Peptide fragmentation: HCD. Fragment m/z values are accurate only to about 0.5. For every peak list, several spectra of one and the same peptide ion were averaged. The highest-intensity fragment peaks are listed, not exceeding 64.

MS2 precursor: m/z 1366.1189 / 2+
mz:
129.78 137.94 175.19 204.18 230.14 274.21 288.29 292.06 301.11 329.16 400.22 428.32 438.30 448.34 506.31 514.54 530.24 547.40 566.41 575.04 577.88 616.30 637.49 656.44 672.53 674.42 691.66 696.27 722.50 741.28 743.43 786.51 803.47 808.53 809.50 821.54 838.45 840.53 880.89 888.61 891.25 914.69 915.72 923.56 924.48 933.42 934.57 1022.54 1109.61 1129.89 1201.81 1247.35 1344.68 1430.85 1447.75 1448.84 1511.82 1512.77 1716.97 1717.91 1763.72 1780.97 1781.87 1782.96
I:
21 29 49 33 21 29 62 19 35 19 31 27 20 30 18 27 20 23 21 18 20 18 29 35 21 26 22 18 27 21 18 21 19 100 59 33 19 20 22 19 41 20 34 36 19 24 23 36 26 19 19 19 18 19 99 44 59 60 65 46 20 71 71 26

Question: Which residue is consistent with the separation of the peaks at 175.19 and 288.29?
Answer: The peaks are 113.10 apart, matching leucine or isoleucine (L/I) with residue mass 113.08.

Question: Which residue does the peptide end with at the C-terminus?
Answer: Residue: arginine (R).

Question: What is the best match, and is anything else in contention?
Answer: VDNAFGSFLPGDPASM(ox)SVDGNAYDLR
Confidence in the match: 0.99

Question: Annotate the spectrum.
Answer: 175.19 y1, 288.29 y2, 566.41 y4, 637.49 y5, 808.53 y7, 923.56 y8, 1022.54 y9, 1109.61 y10, 1511.82 y14, 1780.97 y17, 891.25 y17 2+, 329.16 b3, 400.22 b4, 547.40 b5, 838.45 b8, 530.24 b5-NH3, 674.42 b7-NH3, 821.54 b8-NH3, 809.50 y7 iso1, 924.48 y8 iso1, 1512.77 y14 iso1, 1781.87 y17 iso1

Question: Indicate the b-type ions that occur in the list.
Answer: b3, b4, b5 and b8.

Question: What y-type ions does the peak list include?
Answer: y1, y2, y4, y5, y7, y8, y9, y10, y14 and y17.

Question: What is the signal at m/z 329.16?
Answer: The ion b3 accounts for m/z 329.16: the first 3 residues (VDN), charge 1+.